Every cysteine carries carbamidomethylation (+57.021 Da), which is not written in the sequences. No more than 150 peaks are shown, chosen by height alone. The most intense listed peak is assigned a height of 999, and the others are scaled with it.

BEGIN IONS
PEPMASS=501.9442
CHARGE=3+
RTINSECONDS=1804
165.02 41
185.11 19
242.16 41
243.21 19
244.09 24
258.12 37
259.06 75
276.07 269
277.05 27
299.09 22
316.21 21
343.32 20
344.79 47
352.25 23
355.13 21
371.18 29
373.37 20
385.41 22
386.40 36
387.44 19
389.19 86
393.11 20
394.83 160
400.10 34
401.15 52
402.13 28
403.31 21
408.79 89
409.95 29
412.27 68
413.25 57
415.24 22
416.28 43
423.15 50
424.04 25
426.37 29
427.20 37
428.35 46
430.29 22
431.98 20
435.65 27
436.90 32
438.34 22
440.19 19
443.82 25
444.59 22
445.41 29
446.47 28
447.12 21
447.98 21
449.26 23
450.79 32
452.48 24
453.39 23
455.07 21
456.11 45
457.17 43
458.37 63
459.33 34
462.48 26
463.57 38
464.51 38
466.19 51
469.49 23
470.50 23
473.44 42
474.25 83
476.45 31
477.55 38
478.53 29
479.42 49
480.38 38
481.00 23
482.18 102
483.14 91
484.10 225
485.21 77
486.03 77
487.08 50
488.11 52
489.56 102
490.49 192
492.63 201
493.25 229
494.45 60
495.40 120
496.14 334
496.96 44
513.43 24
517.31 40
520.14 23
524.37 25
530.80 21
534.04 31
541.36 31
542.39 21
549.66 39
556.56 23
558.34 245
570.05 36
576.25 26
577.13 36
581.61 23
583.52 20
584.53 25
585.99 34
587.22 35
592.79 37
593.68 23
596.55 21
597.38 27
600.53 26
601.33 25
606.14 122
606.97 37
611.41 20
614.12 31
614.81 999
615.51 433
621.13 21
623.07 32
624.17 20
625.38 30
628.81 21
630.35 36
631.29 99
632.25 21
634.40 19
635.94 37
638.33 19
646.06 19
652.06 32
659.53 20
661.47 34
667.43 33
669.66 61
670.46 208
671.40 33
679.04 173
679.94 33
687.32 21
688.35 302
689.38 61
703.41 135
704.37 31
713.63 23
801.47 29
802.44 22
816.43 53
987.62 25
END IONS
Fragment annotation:
y5 631.29
y6 688.35
y7 801.47
y12++ 679.04
b6 703.41
b7 816.43
b7++ 408.79
y2 or b2 276.07
y3 or b3 389.19
y10++ or b10++ 558.34
y11++ or b11++ 614.81
b12-H2O++ or y12-NH3++ 670.46
p-H2O+++ 496.14
y5 13C 632.25
y6 13C 689.38
b6 13C 704.37
Candidates, best first:
1. FQIKGEIGNQLEK	0.99
Mods: none | Calculated mass: 1502.8093 Da | Explained intensity: 35% | Bond coverage: 4 of 12 | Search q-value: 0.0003 | Observed mass: 1502.811 Da | Peptide ends: one end was not made by the enzyme | Order taken from the database: Q2-E6, N9-K13

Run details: Conditions of this sample: run type: standard; material: synthetic tryptic peptide pool. MS2 spectra: CID, acquired on Orbitrap Fusion ETD. The fragment scans are low resolution (about ±0.5 m/z). Material: synthetic peptides.